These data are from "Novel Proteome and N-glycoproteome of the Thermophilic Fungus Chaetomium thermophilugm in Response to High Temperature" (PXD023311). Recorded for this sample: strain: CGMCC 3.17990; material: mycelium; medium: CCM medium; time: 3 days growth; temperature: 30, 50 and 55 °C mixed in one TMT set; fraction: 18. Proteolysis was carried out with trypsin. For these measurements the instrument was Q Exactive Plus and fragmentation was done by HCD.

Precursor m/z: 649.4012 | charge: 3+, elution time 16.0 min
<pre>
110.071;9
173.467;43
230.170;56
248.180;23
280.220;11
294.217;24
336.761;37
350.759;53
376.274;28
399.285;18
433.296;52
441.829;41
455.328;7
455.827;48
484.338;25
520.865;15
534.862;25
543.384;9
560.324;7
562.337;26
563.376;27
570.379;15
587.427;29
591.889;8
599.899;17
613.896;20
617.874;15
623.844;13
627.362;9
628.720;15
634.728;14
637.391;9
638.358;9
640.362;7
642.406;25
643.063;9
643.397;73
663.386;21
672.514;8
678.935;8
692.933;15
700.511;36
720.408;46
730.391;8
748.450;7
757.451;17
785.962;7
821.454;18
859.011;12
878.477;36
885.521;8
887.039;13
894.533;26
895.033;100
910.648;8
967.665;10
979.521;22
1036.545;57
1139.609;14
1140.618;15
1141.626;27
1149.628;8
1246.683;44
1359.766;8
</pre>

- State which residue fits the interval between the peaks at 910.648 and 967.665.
  Taking the difference yields 57.017, in agreement with glycine (G), residue mass 57.021.

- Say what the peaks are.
  y1 at 376.274; y2 at 433.296; y3 at 562.337; y4 at 663.386; y5 at 720.408; y6 at 821.454; y7 at 878.477; y8 at 979.521; y9 at 1036.545; y10 at 1149.628; y11 at 1246.683; y11 2+ at 623.844; y12 at 1359.766; b1 at 587.427; b1 2+ at 294.217; b2 at 700.511; b2 2+ at 350.759; b3 2+ at 399.285; b4 at 910.648; b4 2+ at 455.827; b5 at 967.665; b5 2+ at 484.338; b6 2+ at 534.862; b7 2+ at 563.376; b8 2+ at 613.896; b9 2+ at 642.406; b10 2+ at 692.933; b11 2+ at 757.451; b12 2+ at 785.962; b11-H2O 2+ at 748.450; a2 at 672.514; parent-H2O 3+ at 643.397; tag ion at 230.170

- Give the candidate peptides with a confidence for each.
  (+229.16)-K(+229.16)IPIGTGTGTEGK(+229.16)
Assignment confidence: near certain
Close rivals: nothing close

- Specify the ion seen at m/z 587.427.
  The identity of the m/z 587.427 peak is b1: the first residue (K), charge 1+.

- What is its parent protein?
  CCZ1/INTU/HSP4 first Longin domain-containing protein (CTHT_0050970, G0SD94, Chaetomium thermophilum), residues 388 to 400.

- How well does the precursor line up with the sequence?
  The calculated m/z comes out at 649.4012, for an error of +0.1 ppm.